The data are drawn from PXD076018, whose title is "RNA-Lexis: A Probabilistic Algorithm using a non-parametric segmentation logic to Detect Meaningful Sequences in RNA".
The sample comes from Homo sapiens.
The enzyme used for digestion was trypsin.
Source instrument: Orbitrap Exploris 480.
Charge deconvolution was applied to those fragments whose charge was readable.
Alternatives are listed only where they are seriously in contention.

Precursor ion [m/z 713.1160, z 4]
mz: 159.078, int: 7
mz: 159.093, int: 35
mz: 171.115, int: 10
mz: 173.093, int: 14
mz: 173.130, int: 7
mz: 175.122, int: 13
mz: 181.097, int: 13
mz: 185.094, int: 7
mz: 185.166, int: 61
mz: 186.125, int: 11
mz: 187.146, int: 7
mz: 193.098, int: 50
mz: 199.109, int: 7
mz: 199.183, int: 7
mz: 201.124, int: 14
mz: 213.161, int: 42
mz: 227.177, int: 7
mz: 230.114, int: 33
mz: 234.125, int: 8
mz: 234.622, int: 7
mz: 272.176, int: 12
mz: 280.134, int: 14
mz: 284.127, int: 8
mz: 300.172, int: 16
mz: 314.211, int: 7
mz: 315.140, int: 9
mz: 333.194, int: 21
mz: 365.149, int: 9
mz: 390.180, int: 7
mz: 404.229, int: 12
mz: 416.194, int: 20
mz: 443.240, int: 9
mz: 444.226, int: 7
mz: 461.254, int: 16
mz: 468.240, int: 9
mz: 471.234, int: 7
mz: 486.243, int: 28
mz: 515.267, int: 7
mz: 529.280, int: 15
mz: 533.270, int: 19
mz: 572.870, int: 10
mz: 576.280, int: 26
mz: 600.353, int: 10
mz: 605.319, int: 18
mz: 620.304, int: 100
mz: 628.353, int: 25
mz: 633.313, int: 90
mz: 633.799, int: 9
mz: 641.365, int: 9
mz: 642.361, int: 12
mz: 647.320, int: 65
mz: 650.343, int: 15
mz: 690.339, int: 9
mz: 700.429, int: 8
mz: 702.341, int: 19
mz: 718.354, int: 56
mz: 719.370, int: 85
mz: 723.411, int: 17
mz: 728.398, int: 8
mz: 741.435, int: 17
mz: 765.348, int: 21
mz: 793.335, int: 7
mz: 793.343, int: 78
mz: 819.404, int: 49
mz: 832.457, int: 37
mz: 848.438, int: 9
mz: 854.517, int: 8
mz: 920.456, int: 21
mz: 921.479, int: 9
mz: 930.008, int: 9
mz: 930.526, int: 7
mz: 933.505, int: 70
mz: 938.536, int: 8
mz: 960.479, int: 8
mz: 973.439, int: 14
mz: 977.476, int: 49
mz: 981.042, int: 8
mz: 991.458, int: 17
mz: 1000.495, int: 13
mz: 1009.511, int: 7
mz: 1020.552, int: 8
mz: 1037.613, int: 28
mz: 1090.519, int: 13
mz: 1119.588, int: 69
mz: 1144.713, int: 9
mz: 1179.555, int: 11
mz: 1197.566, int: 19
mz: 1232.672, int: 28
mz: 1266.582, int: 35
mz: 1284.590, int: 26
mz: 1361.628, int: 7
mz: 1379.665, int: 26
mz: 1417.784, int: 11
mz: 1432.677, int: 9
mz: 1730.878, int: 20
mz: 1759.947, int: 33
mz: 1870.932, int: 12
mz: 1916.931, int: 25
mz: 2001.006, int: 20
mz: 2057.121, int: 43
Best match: RNQSFC[Carbamidomethyl]PTVNLDK[Carbamidomethyl]LWTLVSEQTR
Certainty: 0.85
Lower-ranked matches: other, 0.15
Theoretical neutral mass: 2848.4290 Da
From protein: Large ribosomal subunit protein uL15 (RPL27A, P46776)
Observed mass: 2848.435 Da
Order taken from the database: R1-S4, P7-T8, N10-D12, Q21-T22
Peak labels:
159.093,immonium W
171.115,int PT-CO
173.130,int TV-CO
175.122,y1
181.097,int PT-H2O
185.166,int LV-CO
199.109,int PT
201.124,int TV
213.161,int LV
230.114,int QT
234.622,b4-H2O^2
272.176,int LW-CO
300.172,int LW
314.211,int TLV
404.229,y3
468.240,b4-H2O
486.243,b4
515.267,y4-H2O
533.270,y4
605.319,a5
620.304,y5
633.313,b5
702.341,y6-NH3
719.370,y6
765.348,a6
793.343,b6
832.457,y7
930.008,y15^2
933.505,y8
973.439,b8-H2O
991.458,b8
1000.495,b16-H2O^2
1009.511,b16^2
1020.552,y17-NH3^2
1090.519,b9
1119.588,y9
1232.672,y10
1417.784,y11
1432.677,b12
1730.878,b14
1759.947,y14
1916.931,b15
2001.006,b16-NH3
2057.121,y17